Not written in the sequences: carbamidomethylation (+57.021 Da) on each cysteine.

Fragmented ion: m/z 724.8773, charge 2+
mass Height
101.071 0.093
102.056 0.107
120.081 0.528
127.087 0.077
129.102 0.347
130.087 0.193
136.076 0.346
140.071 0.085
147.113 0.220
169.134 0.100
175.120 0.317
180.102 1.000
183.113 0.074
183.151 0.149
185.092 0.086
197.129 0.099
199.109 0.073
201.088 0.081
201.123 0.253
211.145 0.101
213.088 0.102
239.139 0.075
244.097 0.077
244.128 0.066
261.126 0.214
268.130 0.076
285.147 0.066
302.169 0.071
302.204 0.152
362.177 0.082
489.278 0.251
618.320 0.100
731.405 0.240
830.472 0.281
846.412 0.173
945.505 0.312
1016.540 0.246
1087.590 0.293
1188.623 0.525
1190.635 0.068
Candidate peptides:
* LM[Oxidation]TAADVLESLNR (99%)
Modifications: oxidation on M2 | Monoisotopic mass: 1447.7341 Da | Intensity explained: 40% | Bond coverage: 9 of 12 | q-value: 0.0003 | Protein match: Uncharacterized protein (PTTT1_LOCUS12233, A0A8J9T1R2) | Neutral mass: 1447.740 Da | Residues whose order the peaks leave open: L1-M2, S10-N12
Fragment annotation:
175.120,y(1)
489.278,y(4)
618.320,y(5)
731.405,y(6)
830.472,y(7)
945.505,y(8)
1016.540,y(9)
1087.590,y(10)
1188.623,y(11)
261.126,b(2)
362.177,b(3)
197.129,b(2)-CH4SO
244.128,internal-TAA
102.056,imm E

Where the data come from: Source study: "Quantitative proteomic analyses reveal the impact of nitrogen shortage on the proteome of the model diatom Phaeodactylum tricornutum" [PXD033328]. The sample under study is from Phaeodactylum tricornutum. The sample: strain: Pt1 CCMP2561; material: cells; time: 7 days. Proteins were cut into peptides with trypsin. The instrument in this experiment was Q Exactive HF; ions were fragmented by HCD.